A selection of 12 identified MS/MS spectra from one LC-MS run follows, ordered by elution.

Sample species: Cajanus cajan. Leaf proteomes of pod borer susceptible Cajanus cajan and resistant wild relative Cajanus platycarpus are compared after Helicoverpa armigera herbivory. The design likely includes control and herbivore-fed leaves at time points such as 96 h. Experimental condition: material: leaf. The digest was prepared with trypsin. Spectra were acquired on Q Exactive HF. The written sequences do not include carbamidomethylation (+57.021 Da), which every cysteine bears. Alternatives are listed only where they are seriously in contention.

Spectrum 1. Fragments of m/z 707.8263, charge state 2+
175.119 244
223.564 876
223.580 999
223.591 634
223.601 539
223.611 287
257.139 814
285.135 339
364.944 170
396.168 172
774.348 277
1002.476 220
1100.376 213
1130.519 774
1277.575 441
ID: HFENIQNQNDR
Posterior probability: 90%
Monoisotopic mass: 1413.6385 Da
Precursor mass error: -0.3 ppm
From protein: Protein TRIGALACTOSYLDIACYLGLYCEROL 4, chloroplastic (KK1_016863, A0A151T5M7)
Residues the ladder does not order: H1-F2, E3-I5, Q6-D10
Assigned peaks:
y1: 175.119
a2: 257.139
b2: 285.135
b3-H2O: 396.168
y6: 774.348
y9: 1130.519

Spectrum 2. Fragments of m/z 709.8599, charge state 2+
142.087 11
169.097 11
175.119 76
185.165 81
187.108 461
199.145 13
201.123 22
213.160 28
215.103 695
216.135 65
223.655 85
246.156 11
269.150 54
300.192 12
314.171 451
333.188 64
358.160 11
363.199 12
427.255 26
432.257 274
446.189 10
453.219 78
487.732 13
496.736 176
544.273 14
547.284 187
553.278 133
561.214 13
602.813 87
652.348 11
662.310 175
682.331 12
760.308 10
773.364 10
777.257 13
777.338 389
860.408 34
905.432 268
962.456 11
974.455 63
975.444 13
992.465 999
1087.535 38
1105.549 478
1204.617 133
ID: DVVISKDDDVSAR
Posterior probability: 99%
Monoisotopic mass: 1417.7049 Da
Precursor mass error: +0.3 ppm
From protein: Gibberellin receptor GID1L3 (KK1_020577, A0A151UAJ0)
Residues the ladder does not order: none
Assigned peaks:
y1: 175.119
int VI-CO: 185.165
a2: 187.108
int VV: 199.145
int IS: 201.123
int VI: 213.160
b2: 215.103
int SK: 216.135
y2: 246.156
int VIS: 300.192
b3: 314.171
y3: 333.188
b4: 427.255
y4: 432.257
int SKDD: 446.189
y8^2: 453.219
y9-H2O^2: 487.732
y9^2: 496.736
y10-H2O^2: 544.273
y5: 547.284
y10^2: 553.278
y11^2: 602.813
y12^2: 652.348
y6: 662.310
y7-NH3: 760.308
y7: 777.338
y8: 905.432
y9-H2O: 974.455
y9-NH3: 975.444
y9: 992.465
y10-H2O: 1087.535
y10: 1105.549
y11: 1204.617

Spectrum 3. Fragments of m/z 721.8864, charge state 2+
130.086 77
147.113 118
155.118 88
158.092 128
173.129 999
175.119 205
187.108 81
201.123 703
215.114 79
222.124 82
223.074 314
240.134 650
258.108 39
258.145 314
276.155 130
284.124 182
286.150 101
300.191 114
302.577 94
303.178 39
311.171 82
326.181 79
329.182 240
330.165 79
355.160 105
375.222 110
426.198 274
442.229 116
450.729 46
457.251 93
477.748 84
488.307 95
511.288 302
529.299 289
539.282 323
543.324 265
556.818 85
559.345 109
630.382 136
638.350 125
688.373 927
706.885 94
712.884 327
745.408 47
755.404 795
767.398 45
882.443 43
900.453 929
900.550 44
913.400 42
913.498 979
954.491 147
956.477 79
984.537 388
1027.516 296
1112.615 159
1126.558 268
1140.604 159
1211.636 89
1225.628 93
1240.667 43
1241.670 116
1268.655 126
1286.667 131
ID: SIVSRPDGGSALAGR
Posterior probability: 99%
Monoisotopic mass: 1441.7637 Da
Precursor mass error: -3.8 ppm
From protein: asparagine--tRNA ligase (KK1_023854, A0A151TKC6)
Residues the ladder does not order: S1-I2, S4-R5, P6-D7, G8-S10
Assigned peaks:
y1-NH3: 158.092
a2: 173.129
y1: 175.119
int VS: 187.108
b2: 201.123
y2-NH3: 215.114
y3-NH3: 286.150
b3: 300.191
y3: 303.178
int GSAL: 329.182
y10^2: 450.729
b5: 543.324
y8: 688.373
precursor-H2O^2: 712.884
b7: 755.404
y10-H2O: 882.443
y10: 900.453
b10: 956.477
b11: 1027.516
y12-NH3: 1126.558
b12: 1140.604
b13: 1211.636
y13-NH3: 1225.628
a14: 1240.667
b14: 1268.655

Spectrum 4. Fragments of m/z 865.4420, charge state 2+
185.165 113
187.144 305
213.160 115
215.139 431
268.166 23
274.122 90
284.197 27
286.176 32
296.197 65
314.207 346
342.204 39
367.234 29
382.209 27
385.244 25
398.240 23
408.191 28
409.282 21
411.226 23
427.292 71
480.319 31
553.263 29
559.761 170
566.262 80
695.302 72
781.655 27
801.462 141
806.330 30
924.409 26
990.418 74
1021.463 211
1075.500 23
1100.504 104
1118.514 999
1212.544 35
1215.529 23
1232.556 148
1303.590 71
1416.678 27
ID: TIVLANPPTQEGTTCK
Posterior probability: 99%
Monoisotopic mass: 1728.8716 Da
Precursor mass error: -1.3 ppm
From protein: Histidinol dehydrogenase, chloroplastic (KK1_026090, A0A151SB56)
Residues the ladder does not order: T1-I2, T9-Q10, G12-T13, T14-K16
Assigned peaks:
int IV-CO: 185.165
a2: 187.144
int IV: 213.160
b2: 215.139
int VLA: 284.197
b3-H2O: 296.197
b3: 314.207
int VLAN: 398.240
y3: 408.191
b4-H2O: 409.282
b4: 427.292
b5-H2O: 480.319
int PPTQE: 553.263
y10^2: 559.761
y5: 566.262
y6: 695.302
y7-NH3: 806.330
y8: 924.409
y9: 1021.463
y10-H2O: 1100.504
y10: 1118.514
y11-NH3: 1215.529
y11: 1232.556
y12: 1303.590
y13: 1416.678

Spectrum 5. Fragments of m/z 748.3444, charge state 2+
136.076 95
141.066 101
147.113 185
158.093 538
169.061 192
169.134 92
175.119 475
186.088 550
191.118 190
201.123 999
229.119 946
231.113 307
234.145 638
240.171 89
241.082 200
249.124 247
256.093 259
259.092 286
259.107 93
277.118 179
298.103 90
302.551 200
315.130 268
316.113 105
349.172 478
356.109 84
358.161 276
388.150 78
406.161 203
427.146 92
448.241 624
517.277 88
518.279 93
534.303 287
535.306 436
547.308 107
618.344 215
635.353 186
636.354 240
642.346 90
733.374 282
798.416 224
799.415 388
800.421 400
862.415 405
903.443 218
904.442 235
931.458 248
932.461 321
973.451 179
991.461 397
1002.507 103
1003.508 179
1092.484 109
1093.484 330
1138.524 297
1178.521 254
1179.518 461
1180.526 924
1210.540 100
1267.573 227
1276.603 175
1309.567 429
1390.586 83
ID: VEEFEEDAVVDSK
Posterior probability: 99%
Monoisotopic mass: 1494.6726 Da
Precursor mass error: +1.1 ppm
From protein: PGR5-like protein 1A, chloroplastic (KK1_002704, A0A151SNV3)
Residues the ladder does not order: V1-E2
Assigned peaks:
y1: 147.113
a2: 201.123
b2: 229.119
y2: 234.145
int EDA-H2O: 298.103
int EDA: 316.113
y3: 349.172
b3: 358.161
int EEF-H2O: 388.150
int EEF: 406.161
y4: 448.241
y5: 547.308
y6: 618.344
y7: 733.374
y8: 862.415
y9-H2O: 973.451
y9: 991.461
y10: 1138.524
y11: 1267.573

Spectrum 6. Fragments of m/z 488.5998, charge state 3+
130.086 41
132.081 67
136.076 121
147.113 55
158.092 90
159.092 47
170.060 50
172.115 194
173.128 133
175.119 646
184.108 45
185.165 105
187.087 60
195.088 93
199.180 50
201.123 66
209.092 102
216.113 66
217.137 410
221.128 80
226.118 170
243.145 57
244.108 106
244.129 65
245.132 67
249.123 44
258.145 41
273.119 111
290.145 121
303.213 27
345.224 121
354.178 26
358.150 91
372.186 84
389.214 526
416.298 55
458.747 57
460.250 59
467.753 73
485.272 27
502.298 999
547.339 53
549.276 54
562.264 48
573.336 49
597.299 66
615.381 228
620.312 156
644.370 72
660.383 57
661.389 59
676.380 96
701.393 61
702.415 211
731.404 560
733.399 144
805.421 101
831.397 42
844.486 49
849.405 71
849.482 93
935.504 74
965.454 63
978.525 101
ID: DKNKEFSILVDR
Posterior probability: 99%
Monoisotopic mass: 1462.7780 Da
Precursor mass error: -0.3 ppm
From protein: Alpha-mannosidase (KK1_041802, A0A151R392)
Residues the ladder does not order: D1-K2, N3-K4
Assigned peaks:
y1-NH3: 158.092
int SI-CO: 173.128
y1: 175.119
int SI: 201.123
b2-H2O: 226.118
int KN: 243.145
b2: 244.129
int KE: 258.145
y2-NH3: 273.119
y2: 290.145
y3-NH3: 372.186
y3: 389.214
y4-NH3: 485.272
y4: 502.298
b5-H2O: 597.299
y5: 615.381
y6: 702.415
b7-H2O: 831.397
b7: 849.405
y7: 849.482
y8: 978.525
Likely interfering peptide: MISAIDAVR [z=2] - b2 245.132, y3 345.224, y4 460.250, y5 573.336, y6 644.370, y7 731.404, y8 844.486

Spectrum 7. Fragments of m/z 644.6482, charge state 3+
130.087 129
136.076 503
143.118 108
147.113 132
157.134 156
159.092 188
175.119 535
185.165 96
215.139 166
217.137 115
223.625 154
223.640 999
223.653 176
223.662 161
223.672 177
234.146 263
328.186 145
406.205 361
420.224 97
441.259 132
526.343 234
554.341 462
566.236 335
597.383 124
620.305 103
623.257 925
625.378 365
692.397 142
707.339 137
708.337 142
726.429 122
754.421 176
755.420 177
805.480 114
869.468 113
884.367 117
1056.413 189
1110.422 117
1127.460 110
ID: TKYSIVIAGDNFGCGSSR
Posterior probability: 90%
Monoisotopic mass: 1930.9207 Da
Precursor mass error: +1.1 ppm
From protein: 3-isopropylmalate dehydratase (KK1_000188, A0A151SGS1)
Residues the ladder does not order: T1-V6, G9-D10, N11-F12, G15-S17
Assigned peaks:
imm(Y): 136.076
y1: 175.119
y4: 406.205
y5: 566.236
y6: 623.257
b6: 692.397
b7: 805.480
y8: 884.367
y10: 1056.413
y11-NH3: 1110.422
y11: 1127.460

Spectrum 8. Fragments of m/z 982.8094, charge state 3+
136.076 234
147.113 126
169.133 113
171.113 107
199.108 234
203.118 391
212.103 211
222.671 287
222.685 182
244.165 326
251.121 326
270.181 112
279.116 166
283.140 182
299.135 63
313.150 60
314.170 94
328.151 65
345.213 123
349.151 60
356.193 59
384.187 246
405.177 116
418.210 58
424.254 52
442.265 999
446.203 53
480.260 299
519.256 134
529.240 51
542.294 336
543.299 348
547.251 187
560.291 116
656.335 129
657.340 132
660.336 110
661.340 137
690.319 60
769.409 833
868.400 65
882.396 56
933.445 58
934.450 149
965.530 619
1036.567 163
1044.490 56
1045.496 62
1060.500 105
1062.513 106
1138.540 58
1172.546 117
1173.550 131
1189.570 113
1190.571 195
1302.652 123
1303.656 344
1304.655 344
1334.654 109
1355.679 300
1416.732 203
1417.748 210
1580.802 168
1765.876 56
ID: FMYDSSLPHHYLTGNFAPVPETPPTK
Posterior probability: 90%
Monoisotopic mass: 2945.4058 Da
Precursor mass error: +0.2 ppm
From protein: carotenoid 9,10-dioxygenase (KK1_022683, A0A151TPR4)
Residues the ladder does not order: F1-M2, Y3-N15, P18-V19, P20-T22, P24-T25
Assigned peaks:
imm(Y): 136.076
y1: 147.113
a2: 251.121
b2: 279.116
int PET: 328.151
y3: 345.213
y4-H2O: 424.254
y4: 442.265
y7: 769.409
b15^2: 882.396
y9: 965.530
y10: 1036.567
y24^2: 1334.654

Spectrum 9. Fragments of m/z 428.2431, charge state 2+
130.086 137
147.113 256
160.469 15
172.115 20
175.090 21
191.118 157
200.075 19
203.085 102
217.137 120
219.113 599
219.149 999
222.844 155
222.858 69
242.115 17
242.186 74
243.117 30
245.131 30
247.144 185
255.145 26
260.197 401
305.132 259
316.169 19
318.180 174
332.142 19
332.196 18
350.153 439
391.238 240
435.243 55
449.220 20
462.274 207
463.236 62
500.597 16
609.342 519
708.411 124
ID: FVFAMLK
Posterior probability: 99%
Monoisotopic mass: 854.4724 Da
Precursor mass error: -0.9 ppm
From protein: peroxidase (KK1_027650, A0A151S722)
Residues the ladder does not order: none
Assigned peaks:
y1-NH3: 130.086
y1: 147.113
int AM-CO: 175.090
int FA-CO: 191.118
int AM: 203.085
int ML-CO: 217.137
int FA: 219.113
a2: 219.149
y2-H2O: 242.186
int ML: 245.131
b2: 247.144
y2: 260.197
int AML: 316.169
int VFA: 318.180
int FAM: 350.153
y3: 391.238
int VFAM: 449.220
y4: 462.274
int FAML: 463.236
y5: 609.342
y6: 708.411

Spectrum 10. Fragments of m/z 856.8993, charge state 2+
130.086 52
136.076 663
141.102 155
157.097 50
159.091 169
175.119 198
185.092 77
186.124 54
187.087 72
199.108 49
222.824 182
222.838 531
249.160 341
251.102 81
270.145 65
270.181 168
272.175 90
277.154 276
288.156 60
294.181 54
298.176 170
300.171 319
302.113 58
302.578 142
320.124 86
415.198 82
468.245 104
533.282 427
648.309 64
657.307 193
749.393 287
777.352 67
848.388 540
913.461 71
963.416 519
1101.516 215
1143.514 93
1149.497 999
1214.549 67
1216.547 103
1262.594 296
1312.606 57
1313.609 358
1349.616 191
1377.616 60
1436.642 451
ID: IYSSLWDAEDWATR
Posterior probability: 99%
Monoisotopic mass: 1711.7842 Da
Precursor mass error: -0.1 ppm
From protein: Xyloglucan endotransglucosylase/hydrolase (KK1_014748, A0A151SX05)
Residues the ladder does not order: I1-Y2, S4-L5, W11-T13
Assigned peaks:
imm(Y): 136.076
imm(W): 159.091
y1: 175.119
a2: 249.160
int YS: 251.102
int SSL-H2O: 270.145
int LW-CO: 272.175
b2: 277.154
int SSL: 288.156
int LW: 300.171
int WD: 302.113
int LWD: 415.198
y4: 533.282
y5: 648.309
y6: 777.352
y7: 848.388
y8: 963.416
y9: 1149.497
y11: 1349.616
y12: 1436.642

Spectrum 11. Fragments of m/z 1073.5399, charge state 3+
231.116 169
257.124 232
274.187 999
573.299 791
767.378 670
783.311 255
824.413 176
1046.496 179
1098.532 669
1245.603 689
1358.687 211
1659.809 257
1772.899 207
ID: AQGASQAQSPAHLAQLSDVLFTMVGHPSDVR
Posterior probability: 90%
Monoisotopic mass: 3217.5938 Da
Precursor mass error: +1.3 ppm
From protein: Oxidoreductase ykwC (KK1_021057, A0A151UBV1)
Residues the ladder does not order: A1-G3, A4-Q15, S17-V19, T22-V24, G25-H26, P27-D29, V30-R31
Assigned peaks:
int MV: 231.116
b3: 257.124
y2: 274.187
y5: 573.299
y7: 767.378
y10: 1098.532
y11: 1245.603
y12: 1358.687
y15: 1659.809
y16: 1772.899

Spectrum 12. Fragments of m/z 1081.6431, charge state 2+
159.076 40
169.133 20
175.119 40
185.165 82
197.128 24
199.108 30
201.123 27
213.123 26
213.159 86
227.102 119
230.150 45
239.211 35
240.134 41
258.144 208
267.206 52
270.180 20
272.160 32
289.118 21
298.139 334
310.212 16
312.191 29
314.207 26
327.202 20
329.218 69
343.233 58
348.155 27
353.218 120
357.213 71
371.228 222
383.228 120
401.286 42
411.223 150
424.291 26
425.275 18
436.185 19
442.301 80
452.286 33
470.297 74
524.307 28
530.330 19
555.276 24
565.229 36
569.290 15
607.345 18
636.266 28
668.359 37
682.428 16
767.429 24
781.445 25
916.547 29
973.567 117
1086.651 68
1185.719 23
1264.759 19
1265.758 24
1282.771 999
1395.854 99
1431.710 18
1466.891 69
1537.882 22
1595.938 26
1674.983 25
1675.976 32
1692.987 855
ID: IVTGVPEAIPVIGSSLVELLR
Posterior probability: 99%
Monoisotopic mass: 2161.2722 Da
Precursor mass error: -0.3 ppm
Residues the ladder does not order: I1-V2, S14-V17
Assigned peaks:
int TG: 159.076
int VP-CO: 169.133
y1: 175.119
a2: 185.165
int VP: 197.128
int PE-CO: 199.108
int VT: 201.123
b2: 213.159
int PE: 227.102
int VTG-H2O: 240.134
int VTG: 258.144
int VIG: 270.180
int PEA: 298.139
int IPV: 310.212
b3: 314.207
a4: 343.233
b4-H2O: 353.218
int VTGV: 357.213
b4: 371.228
y3: 401.286
int PEAI: 411.223
a5: 442.301
b5-H2O: 452.286
b5: 470.297
y4: 530.330
int PEAIPV: 607.345
b8: 767.429
y8: 916.547
y9: 973.567
y10: 1086.651
y11: 1185.719
y12-H2O: 1264.759
y12-H2O+i: 1265.758
y12: 1282.771
y13: 1395.854
y14: 1466.891
y15: 1595.938
y16-H2O: 1674.983
y16-H2O+i: 1675.976
y16: 1692.987